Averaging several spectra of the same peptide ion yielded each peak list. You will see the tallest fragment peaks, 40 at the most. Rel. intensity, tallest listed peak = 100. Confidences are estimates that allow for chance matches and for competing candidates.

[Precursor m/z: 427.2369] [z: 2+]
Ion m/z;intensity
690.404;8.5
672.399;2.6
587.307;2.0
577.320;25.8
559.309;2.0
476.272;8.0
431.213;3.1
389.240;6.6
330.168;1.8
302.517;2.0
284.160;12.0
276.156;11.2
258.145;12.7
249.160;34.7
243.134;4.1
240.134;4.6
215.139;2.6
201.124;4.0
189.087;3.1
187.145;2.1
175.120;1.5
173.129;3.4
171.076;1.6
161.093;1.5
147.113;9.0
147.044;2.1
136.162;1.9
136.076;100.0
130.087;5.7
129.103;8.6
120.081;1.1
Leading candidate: YLTSLEK [0.99]
Modifications: none
Share of listed intensity explained: 91%
Backbone bonds with an ion: 6 of 6
Explained peaks: 129.103 y1-18, 130.087 y1-17, 136.076 Imm-Y, 147.113 y1, 161.093 int. TS-28, 171.076 int. TS-18, 173.129 int. SL-28, 187.145 int. LT-28, 189.087 int. TS, 201.124 int. SL, 215.139 int. LT, 243.134 int. LE, 249.160 a2, 258.145 y2-18, 276.156 y2, 330.168 int. SLE, 389.240 y3, 431.213 int. TSLE, 476.272 y4, 559.309 y5-18, 577.320 y5, 672.399 y6-18, 690.404 y6

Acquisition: Sample: Escherichia coli. The data were collected using HCD fragmentation.